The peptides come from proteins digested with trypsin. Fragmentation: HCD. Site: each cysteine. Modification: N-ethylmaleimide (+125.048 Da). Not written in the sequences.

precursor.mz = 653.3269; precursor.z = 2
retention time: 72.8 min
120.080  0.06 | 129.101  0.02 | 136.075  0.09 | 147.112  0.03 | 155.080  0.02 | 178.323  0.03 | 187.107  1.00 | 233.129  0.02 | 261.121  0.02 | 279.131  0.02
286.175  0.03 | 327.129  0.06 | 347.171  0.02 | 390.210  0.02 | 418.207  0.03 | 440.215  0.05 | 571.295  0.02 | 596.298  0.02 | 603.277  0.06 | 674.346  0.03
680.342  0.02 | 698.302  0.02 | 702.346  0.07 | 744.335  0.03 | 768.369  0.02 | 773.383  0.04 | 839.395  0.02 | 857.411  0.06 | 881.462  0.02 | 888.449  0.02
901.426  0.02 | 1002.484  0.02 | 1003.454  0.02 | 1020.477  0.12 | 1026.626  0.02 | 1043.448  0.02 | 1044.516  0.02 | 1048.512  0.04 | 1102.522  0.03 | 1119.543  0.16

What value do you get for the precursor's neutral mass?
1304.639 Da; that is (m/z − 1.00728) times 2.

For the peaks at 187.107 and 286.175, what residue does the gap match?
Gap: 99.068 | Match: valine (V) | Residue mass: 99.068

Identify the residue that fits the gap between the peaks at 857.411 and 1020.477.
Gap: 163.066 | Match: tyrosine (Y) | Residue mass: 163.063

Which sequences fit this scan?
AGAFAPNDIYVPA
Probability: 99%

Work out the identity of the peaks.
F immonium (120.080), Y immonium (136.075), y2 (187.107), y3 (286.175), internal-PND (327.129), b4 (347.171), a5 (390.210), b5 (418.207), internal-PNDI (440.215), internal-PNDIY (603.277), internal-PNDIYV (702.346), b8 (744.335), y7-H2O (773.383), b9-H2O (839.395), b9 (857.411), y8 (888.449), b10-NH3 (1003.454), b10 (1020.477), b11-NH3 (1102.522), b11 (1119.543)

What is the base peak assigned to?
m/z 187.107 = y2; the last 2 residues (PA), charge 1+.

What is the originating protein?
Large ribosomal subunit protein uL10 (FGENESH: predicted gene_2.252, A0A0K3C9A2, Rhodotorula toruloides), residues 111 to 123; number of other genes with the same peptide: 3.

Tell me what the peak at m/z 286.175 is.
The ion at m/z 286.175 is y3, corresponding to the last 3 residues (VPA), charge 1+.